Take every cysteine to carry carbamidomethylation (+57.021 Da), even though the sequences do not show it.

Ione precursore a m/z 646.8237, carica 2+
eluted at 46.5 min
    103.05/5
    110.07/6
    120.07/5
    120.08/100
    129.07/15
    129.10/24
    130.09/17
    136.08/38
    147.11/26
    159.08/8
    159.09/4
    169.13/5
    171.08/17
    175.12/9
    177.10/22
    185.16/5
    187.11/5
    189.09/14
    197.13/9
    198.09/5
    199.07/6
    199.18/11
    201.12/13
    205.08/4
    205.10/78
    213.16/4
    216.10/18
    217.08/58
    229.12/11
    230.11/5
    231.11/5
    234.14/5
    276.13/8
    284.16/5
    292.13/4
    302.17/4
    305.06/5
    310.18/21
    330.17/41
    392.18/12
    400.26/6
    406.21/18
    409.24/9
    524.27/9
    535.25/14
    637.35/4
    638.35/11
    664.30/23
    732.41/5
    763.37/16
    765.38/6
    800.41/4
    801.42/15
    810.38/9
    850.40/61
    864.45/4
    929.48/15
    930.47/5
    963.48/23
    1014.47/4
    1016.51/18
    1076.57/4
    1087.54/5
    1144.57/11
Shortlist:
1) TDLLSVEECVK	0.99
Mods: only the fixed ones
Molecular formula: C54H93N13O21S
Explained intensity: 37%
Observed mass: 1291.633 Da
Fragment annotation:
mz,ion
129.10,y1-H2O
130.09,y1-NH3
147.11,y1
189.09,a2
199.07,b2-H2O
217.08,b2
302.17,a3
330.17,b3
406.21,y3
535.25,y4
664.30,y5
763.37,y6
850.40,y7
963.48,y8
1076.57,y9
Apparently also in the isolation window: FGASGAYLDVYK, charge 2, m/z 645.82; its peaks: b2 205.10, b3 276.13, y2 310.18, y3 409.24, y4 524.27, y5 637.35, y6 800.41

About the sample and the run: Species of origin: Sordaria macrospora. Digestion protease: trypsin. For these measurements the instrument was Q Exactive HF and fragmentation was done by HCD.